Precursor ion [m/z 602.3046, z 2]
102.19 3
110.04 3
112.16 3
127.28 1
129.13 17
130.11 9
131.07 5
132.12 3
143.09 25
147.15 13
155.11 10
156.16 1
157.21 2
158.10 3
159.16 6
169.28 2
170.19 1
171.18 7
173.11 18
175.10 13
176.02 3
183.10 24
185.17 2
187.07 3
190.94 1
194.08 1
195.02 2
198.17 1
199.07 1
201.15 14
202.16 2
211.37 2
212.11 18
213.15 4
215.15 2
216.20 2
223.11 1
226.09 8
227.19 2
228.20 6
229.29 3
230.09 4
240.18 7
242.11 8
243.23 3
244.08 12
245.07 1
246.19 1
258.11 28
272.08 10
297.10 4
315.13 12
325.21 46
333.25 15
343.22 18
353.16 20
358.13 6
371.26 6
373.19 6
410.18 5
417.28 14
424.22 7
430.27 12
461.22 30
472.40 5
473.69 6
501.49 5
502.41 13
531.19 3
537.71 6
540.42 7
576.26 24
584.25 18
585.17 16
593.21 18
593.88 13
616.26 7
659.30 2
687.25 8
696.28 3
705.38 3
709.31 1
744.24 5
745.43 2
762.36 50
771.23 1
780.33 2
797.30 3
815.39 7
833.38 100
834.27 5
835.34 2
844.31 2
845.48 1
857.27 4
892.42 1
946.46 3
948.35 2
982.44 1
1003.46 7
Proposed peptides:
1) EAGIAWDKGEK | confident
PTMs: none
Calculated monoisotopic mass: 1202.5932 Da
Intensity explained: 55%
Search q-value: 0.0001
Precursor neutral mass: 1202.595 Da
Stretches of unproven order: E1-A2, G9-E10
Matched peaks: 102.19 = a1 | 129.13 = y1-H2O | 147.15 = y1 | 159.16 = W immonium | 173.11 = a2 | 183.10 = b2-H2O | 201.15 = b2 | 230.09 = a3 | 240.18 = b3-H2O | 258.11 = b3 | 315.13 = y3-H2O | 333.25 = y3 | 343.22 = a4 | 353.16 = b4-H2O | 371.26 = b4 | 417.28 = y7++ | 424.22 = b5-H2O | 461.22 = y4 | 502.41 = y9++ | 576.26 = y5 | 593.21 = p-H2O++ | 762.36 = y6 | 815.39 = y7-H2O | 833.38 = y7 | 834.27 = y7 M+1 | 946.46 = y8 | 1003.46 = y9

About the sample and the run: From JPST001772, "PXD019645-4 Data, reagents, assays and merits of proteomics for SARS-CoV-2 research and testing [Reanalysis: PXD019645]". Digestion enzyme: trypsin. Instrument: Orbitrap Fusion Lumos. Fragments were measured at unit resolution, so match them within 0.5 m/z.